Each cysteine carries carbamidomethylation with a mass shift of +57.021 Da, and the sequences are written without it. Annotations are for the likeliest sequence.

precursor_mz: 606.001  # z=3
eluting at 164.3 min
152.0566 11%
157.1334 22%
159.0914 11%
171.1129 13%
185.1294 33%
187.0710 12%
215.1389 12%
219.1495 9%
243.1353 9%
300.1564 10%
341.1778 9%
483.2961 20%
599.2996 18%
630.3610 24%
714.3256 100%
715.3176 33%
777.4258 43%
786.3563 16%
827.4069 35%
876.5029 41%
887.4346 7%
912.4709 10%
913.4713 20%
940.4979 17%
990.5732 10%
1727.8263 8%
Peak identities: y5 483.30 | y6 +F 630.36 | y7 +F 777.43 | y8 +V 876.50 | b5 599.30 | b5^2+ 300.16 | b6 +D 714.33 | b7 +I 827.41 | b8 +L 940.50 | GL internal 171.11
Match: RMPVDDILVFFGLS(-h2o)PK
ID confidence: 0.35

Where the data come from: Sample from Cupriavidus metallidurans CH34. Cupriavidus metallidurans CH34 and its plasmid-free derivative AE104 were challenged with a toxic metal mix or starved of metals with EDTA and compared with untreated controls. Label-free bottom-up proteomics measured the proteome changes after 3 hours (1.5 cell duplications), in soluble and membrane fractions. Experimental condition: medium: Tris-buffered mineral salt medium with sodium gluconate. Proteolysis was carried out with trypsin. The fragmentation method was HCD, and the measurements were made on Orbitrap Exploris 480.